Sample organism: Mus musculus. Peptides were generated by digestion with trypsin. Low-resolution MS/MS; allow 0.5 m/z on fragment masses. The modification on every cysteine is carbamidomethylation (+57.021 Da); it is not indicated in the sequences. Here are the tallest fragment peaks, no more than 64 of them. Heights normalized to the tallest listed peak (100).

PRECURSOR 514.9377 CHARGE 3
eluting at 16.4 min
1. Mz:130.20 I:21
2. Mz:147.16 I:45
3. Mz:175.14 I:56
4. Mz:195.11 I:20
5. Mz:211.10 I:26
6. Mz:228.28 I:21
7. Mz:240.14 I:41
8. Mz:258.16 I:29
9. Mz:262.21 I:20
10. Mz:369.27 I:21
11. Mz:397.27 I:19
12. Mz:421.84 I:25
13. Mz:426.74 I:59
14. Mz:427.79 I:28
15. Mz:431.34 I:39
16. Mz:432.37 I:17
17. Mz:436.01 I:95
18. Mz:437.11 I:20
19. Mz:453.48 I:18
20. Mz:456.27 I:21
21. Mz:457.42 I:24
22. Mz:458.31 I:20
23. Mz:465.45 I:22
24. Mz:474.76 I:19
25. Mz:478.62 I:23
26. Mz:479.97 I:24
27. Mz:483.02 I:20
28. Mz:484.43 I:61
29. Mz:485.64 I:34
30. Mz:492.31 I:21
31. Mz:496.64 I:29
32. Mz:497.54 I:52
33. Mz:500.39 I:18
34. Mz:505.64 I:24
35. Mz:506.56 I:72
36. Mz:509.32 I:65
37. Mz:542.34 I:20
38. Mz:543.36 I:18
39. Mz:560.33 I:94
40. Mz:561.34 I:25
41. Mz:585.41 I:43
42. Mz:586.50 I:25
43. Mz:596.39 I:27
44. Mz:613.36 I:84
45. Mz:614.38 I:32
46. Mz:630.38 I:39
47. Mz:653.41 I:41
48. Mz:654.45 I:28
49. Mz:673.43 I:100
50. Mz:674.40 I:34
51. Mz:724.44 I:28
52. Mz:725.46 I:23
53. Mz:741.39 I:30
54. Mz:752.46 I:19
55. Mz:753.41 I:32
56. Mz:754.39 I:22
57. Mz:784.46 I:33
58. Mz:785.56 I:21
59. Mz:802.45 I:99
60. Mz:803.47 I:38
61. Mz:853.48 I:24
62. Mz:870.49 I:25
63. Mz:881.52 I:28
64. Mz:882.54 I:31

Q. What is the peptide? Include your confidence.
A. ARQQEKELEQQR 0.99

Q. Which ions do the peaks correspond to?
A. 673.43 (y5), 802.45 (y6), 436.01 (b7²⁺), 560.33 (y4), 613.36 (b5), 509.32 (precursor-H2O³⁺), 484.43 (b4), 175.14 (y1), 431.34 (y3), 803.47 (y6 13C), 674.40 (y5 13C), 614.38 (b5 13C), 741.39 (b6), 561.34 (y4 13C), 870.49 (b7), 228.28 (b2), 492.31 (b8²⁺), 542.34 (y4-H2O)

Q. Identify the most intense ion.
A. Peak m/z 673.43 -> y5: the last 5 residues (LEQQR), charge 1+.